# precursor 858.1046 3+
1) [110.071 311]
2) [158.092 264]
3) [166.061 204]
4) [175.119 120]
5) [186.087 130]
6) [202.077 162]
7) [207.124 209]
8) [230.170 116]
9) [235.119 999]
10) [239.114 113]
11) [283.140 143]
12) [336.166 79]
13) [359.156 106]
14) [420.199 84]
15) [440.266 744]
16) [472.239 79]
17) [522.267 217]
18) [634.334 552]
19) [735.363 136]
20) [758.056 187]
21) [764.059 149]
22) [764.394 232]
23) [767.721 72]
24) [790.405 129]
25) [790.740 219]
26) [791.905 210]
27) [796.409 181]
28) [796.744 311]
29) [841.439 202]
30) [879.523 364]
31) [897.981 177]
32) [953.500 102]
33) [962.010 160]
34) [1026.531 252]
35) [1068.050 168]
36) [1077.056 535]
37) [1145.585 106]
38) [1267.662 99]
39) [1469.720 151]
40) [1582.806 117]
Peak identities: 110.071 [imm(H)], 158.092 [a2], 175.119 [y1], 186.087 [b2], 207.124 [PH-CO internal], 230.170 [intact tag], 235.119 [PH internal], 239.114 [HT internal], 283.140 [b3], 336.166 [PHT internal], 359.156 [TEQ internal], 420.199 [b4], 440.266 [y5²⁺], 472.239 [TEQL internal], 522.267 [y4], 634.334 [y8²⁺], 735.363 [y10²⁺], 764.059 [y17³⁺], 764.394 [y17³⁺+i], 791.905 [y11²⁺], 796.409 [y18³⁺], 796.744 [y18³⁺+i], 841.439 [y12²⁺], 879.523 [y5], 897.981 [y13²⁺], 953.500 [y14-NH3²⁺], 962.010 [y14²⁺], 1026.531 [y15²⁺], 1068.050 [y16-H2O²⁺], 1077.056 [y16²⁺], 1145.585 [y17²⁺], 1267.662 [y8], 1469.720 [y10], 1582.806 [y11]
Proposed peptides:
1. NAPHTEQLVISDSWDK(tmt)PYSR: firm
PTMs: a TMT 6/10/11-plex tag on K16 | Chemical formula: C111[13C]4H175N30[15N]O36 | Precursor error: -0.0 ppm | Matched intensity: 89% | Order taken from the database: N1-A2, S11-D12, S13-D15, P17-S19

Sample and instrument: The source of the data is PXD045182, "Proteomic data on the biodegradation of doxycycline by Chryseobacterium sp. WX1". Biological source: Chryseobacterium sp. P567. Sample conditions: strain: WX1; material: cells; time: 24 h; medium: doxycycline degradation medium. Proteins were digested with trypsin. Acquired on Orbitrap Exploris 480 with HCD.